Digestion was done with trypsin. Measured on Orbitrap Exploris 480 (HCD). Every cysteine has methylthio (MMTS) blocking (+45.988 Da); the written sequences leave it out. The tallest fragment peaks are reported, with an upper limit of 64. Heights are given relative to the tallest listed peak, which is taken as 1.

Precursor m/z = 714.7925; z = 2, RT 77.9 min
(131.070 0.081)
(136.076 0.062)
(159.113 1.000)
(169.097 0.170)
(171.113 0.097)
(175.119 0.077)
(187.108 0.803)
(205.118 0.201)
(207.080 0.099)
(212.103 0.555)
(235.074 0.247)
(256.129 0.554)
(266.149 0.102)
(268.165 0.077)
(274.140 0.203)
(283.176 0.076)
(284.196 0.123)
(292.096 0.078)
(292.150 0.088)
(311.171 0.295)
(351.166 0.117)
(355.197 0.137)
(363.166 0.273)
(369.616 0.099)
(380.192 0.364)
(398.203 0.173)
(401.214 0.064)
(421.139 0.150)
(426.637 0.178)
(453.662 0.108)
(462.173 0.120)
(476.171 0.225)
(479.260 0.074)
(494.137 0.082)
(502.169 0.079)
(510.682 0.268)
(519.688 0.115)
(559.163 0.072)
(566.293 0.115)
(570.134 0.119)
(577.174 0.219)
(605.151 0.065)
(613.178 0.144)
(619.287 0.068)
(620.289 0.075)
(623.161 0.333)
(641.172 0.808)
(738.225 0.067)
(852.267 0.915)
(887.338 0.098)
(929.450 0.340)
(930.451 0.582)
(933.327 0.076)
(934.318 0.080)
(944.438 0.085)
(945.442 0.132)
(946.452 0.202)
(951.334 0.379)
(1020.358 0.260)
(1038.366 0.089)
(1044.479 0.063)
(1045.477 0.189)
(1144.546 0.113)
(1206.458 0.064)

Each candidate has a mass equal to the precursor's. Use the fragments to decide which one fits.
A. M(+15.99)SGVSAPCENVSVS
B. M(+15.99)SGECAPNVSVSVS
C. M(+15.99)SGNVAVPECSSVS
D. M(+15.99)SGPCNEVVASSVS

B
Matched b and y ions by option: 5 for A, 11 for B, 4 for C and 4 for D.

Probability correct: 99%
Fragment annotation: 852.27 -> b8; 641.17 -> b6; 187.11 -> y2-H2O; 951.33 -> b9; 623.16 -> b6-H2O; 311.17 -> internal PNV; 1020.36 -> b10-H2O; 235.07 -> b2; 577.17 -> b6-CH4SO; 274.14 -> y3-H2O; 205.12 -> y2; 398.20 -> internal PNVS; 421.14 -> b4; 613.18 -> a6; 570.13 -> b5; 207.08 -> a2; 887.34 -> b9-CH4SO; 1038.37 -> b10; 292.15 -> y3; 292.10 -> b3; 933.33 -> b9-H2O; 738.23 -> b7; 1206.46 -> b12-H2O